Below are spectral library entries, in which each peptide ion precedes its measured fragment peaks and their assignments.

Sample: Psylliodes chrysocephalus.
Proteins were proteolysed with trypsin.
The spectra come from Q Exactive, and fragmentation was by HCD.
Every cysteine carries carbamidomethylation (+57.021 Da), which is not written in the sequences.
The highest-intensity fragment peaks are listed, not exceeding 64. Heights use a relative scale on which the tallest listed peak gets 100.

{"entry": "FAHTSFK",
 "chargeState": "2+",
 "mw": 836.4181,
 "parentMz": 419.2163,
 "peaks": [[70.066,15],[72.081,3],[74.061,7,"T immonium"],[84.081,100,"K-NH3 immonium"],[84.087,3],[85.065,2],[85.952,2],[86.097,19],[101.108,3,"K immonium"],[104.691,2],[110.072,30,"H immonium"],[112.088,2],[120.081,85,"F immonium"],[129.102,95,"y1-H2O"],[130.086,31,"y1-NH3"],[147.113,45,"y1"],[157.133,17],[158.092,3],[175.119,24],[183.150,10],[185.129,8],[191.118,37,"a2"],[209.104,6,"int AH"],[215.139,2],[219.112,12,"b2"],[222.485,2],[230.149,7],[231.149,8],[239.114,9,"int HT"],[242.149,6],[248.160,20],[276.171,2,"y2-H2O"],[294.182,6,"y2"],[301.159,18,"y5-H2O²⁺"],[305.121,3],[310.163,67,"y5²⁺"],[313.221,3],[327.208,14],[336.676,7,"y6-H2O²⁺"],[345.682,34,"y6²⁺"],[348.155,8],[356.172,11,"b3"],[367.243,2],[369.224,8],[381.212,7,"y3"],[383.749,7],[401.696,3],[410.228,42],[432.282,3],[455.203,2],[459.222,3],[464.245,2,"y4-H2O"],[470.307,10],[482.261,17,"y4"],[497.320,4],[526.240,6,"b5-H2O"],[561.322,12],[563.370,2],[619.317,11,"y5"],[634.439,2],[653.407,9],[662.432,2],[690.358,8,"y6"],[708.391,15]]}
Match probability: 99%

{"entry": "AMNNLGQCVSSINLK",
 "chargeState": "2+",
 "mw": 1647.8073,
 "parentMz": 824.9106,
 "peaks": [[127.087,12],[130.086,4,"y1-NH3"],[147.113,9,"y1"],[175.090,19,"a2"],[181.108,8],[192.077,10],[200.139,5,"int NL-CO"],[201.099,5,"int NN-CO"],[203.085,15,"b2"],[209.103,48],[212.067,5],[228.135,6,"int NL"],[229.093,27,"int NN"],[246.091,6,"int MN"],[260.197,10,"y2"],[310.150,10],[317.127,11,"b3"],[342.177,14,"int NNL"],[357.213,6,"y3-NH3"],[360.132,5,"int MNN"],[374.240,33,"y3"],[386.148,10],[396.187,6],[403.174,4,"a4"],[413.214,7,"int NLGQ"],[414.144,13,"b4-NH3"],[425.174,12],[431.170,24,"b4"],[482.206,7],[487.325,9,"y4"],[499.233,14],[510.190,6],[516.261,14,"y9-NH3²⁺"],[527.229,10,"b5-NH3"],[538.263,10],[544.255,26,"b5"],[567.222,5],[574.355,16,"y5"],[584.252,5,"b6-NH3"],[621.297,7],[661.389,41,"y6"],[700.342,15],[712.310,6,"b7-NH3"],[720.369,12],[738.382,6],[760.457,14,"y7"],[780.877,6,"y14-NH3²⁺"],[789.881,5],[807.884,7],[816.397,23,"precursor-NH3²⁺"],[912.421,46],[920.487,33,"y8"],[1011.493,10],[1031.521,8,"y9-NH3"],[1048.547,13,"y9"],[1088.540,8,"y10-NH3"],[1105.567,100,"y10"],[1112.536,27],[1218.651,19,"y11"],[1225.625,10],[1332.693,9,"y12"],[1340.649,14],[1423.688,6],[1441.694,30]]}
Match probability: 99%

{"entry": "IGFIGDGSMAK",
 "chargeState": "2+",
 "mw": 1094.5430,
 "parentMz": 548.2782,
 "peaks": [[86.097,87,"L/I immonium"],[101.071,4],[104.053,2,"M immonium"],[120.081,100,"F immonium"],[129.102,9,"y1-H2O"],[130.086,3,"y1-NH3"],[131.081,3],[136.076,16],[143.117,7,"a2"],[147.113,8,"y1"],[159.113,6],[171.113,24,"b2"],[175.118,8],[177.102,5,"int GF-CO"],[187.144,52],[200.140,3,"y2-H2O"],[205.097,4,"int GF"],[215.139,9],[218.150,10,"y2"],[233.165,29,"int FI-CO"],[251.102,4],[261.160,6,"int FI"],[272.132,5],[272.161,3],[273.160,12],[279.097,3],[318.181,38,"b3"],[349.189,5,"y3"],[351.201,5],[363.155,5],[378.162,8],[394.172,3],[403.270,8],[436.221,2,"y4"],[481.691,4],[490.261,2],[493.243,19,"y5"],[496.694,9],[501.174,3],[502.698,10],[511.705,39],[517.705,16],[518.199,9],[519.193,4],[521.310,4],[524.712,6],[526.710,76],[533.719,15],[539.716,16],[608.268,7,"y6"],[634.391,3],[665.292,78,"y7"],[723.385,3],[724.383,4],[751.275,4],[778.376,31,"y8"],[791.403,3],[819.471,3],[879.476,8],[880.477,16],[908.453,3],[925.450,8,"y9"],[982.464,32,"y10"],[1058.485,3]]}
Match probability: 99%

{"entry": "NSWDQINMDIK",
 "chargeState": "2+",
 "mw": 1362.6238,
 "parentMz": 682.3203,
 "peaks": [[101.071,8,"Q immonium"],[110.072,13],[115.050,7],[120.081,44],[129.066,11],[129.102,51,"y1-H2O"],[130.065,11],[130.086,15,"y1-NH3"],[132.080,8],[136.076,11],[143.118,12],[147.113,38,"y1"],[157.061,19],[157.133,19],[159.092,100,"W immonium"],[170.060,7],[174.087,39,"a2"],[175.071,9],[175.119,11],[185.129,22],[199.181,25],[200.140,10,"int IN-CO"],[201.123,8],[202.082,39,"b2"],[216.098,7,"int DQ-CO"],[226.154,11],[227.175,10],[228.135,9,"int IN"],[240.133,12],[244.092,9,"int DQ"],[246.123,13,"int SW-CO"],[260.197,42,"y2"],[274.118,13,"int SW"],[274.157,11],[302.153,7],[343.139,11],[361.116,8,"int NMD"],[370.150,13,"b3-H2O"],[371.135,9,"b3-NH3"],[375.225,15,"y3"],[388.162,18,"b3"],[474.199,10,"int INMD"],[506.267,10,"y4"],[573.266,13,"y9-NH3²⁺"],[603.275,7,"y5-NH3"],[620.308,37,"y5"],[621.296,10],[675.342,16],[676.850,7],[708.368,7],[717.290,7],[733.393,48,"y6"],[788.430,9],[822.906,9],[844.427,11,"y7-NH3"],[858.426,15],[861.448,21,"y7"],[925.490,10],[931.958,13],[958.549,7],[976.476,59,"y8"],[1070.585,27],[1105.576,7],[1162.557,23,"y9"]]}
Match probability: 99%

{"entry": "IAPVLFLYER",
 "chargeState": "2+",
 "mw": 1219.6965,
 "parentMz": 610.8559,
 "peaks": [[86.097,62,"L/I immonium"],[93.381,4],[102.055,5,"E immonium"],[110.072,7],[120.081,65,"F immonium"],[129.102,13],[130.087,4],[136.076,9,"Y immonium"],[141.102,5,"int AP-CO"],[147.113,10],[157.133,29,"a2"],[159.076,5],[159.092,5],[169.098,8,"int AP"],[169.133,97,"int PV-CO"],[175.119,17,"y1"],[185.128,21,"b2"],[187.144,6],[197.128,85,"int PV"],[201.123,16],[215.139,8],[217.081,6],[217.134,5],[219.149,16],[229.118,11],[233.164,6,"int LF-CO"],[245.130,5],[247.144,8],[261.158,5,"int LF"],[268.164,7,"int APV"],[282.181,5,"b3"],[287.055,5],[290.211,6],[304.162,5,"y2"],[310.212,26,"int PVL"],[317.218,4],[330.166,4],[376.186,5],[381.249,6,"b4"],[423.207,9],[457.281,6,"int PVLF"],[467.222,16,"y3"],[467.764,5],[489.263,4],[518.795,39,"y8²⁺"],[536.308,4],[574.318,4],[580.309,25,"y4"],[649.288,9],[667.346,4],[698.355,3],[727.377,60,"y5"],[731.441,4],[777.400,5],[795.407,4],[840.461,100,"y6"],[844.524,4],[845.407,14],[934.520,4],[939.531,25,"y7"],[967.457,6],[973.570,8],[1036.582,39,"y8"],[1107.620,4,"y9"]]}
Match probability: 99%